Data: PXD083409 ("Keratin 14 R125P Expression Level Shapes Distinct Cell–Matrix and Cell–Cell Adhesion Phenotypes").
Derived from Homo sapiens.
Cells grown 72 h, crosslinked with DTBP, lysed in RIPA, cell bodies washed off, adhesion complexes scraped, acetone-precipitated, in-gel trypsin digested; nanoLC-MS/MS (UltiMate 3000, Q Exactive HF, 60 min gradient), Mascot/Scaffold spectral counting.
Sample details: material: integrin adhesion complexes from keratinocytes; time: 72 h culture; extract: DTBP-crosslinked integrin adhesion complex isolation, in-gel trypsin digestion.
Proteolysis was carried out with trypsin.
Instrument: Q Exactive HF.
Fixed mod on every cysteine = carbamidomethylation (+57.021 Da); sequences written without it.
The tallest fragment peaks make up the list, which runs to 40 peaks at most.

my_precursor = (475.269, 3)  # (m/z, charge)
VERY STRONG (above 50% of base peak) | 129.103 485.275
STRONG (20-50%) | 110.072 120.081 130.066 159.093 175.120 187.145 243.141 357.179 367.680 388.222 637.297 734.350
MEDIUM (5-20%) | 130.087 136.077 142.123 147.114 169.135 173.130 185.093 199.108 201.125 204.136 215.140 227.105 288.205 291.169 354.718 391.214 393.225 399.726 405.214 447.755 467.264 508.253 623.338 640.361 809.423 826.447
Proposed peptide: KIHFNWLPPSGK
Probability: 0.99
Competing matches: n/a
Formula: C69H102N18O15; Explained intensity: 54%; Protein match: Integrin beta-4 (ITGB4, P16144); Protein positions: 1142-1153; Organism: Homo sapiens; Neutral mass: 1422.785 Da
Annotation: 110.072 Imm-H, 120.081 Imm-F, 129.103 y1-H2O, 130.087 y1-NH3, 147.114 y1, 159.093 Imm-W, 185.093 internal PS, 204.136 y2, 243.141 y5++, 291.169 y3, 388.222 y4, 405.214 b6-NH3++, 467.264 y5-H2O, 485.275 y5, 623.338 b5-NH3, 640.361 b5, 809.423 b6-NH3, 826.447 b6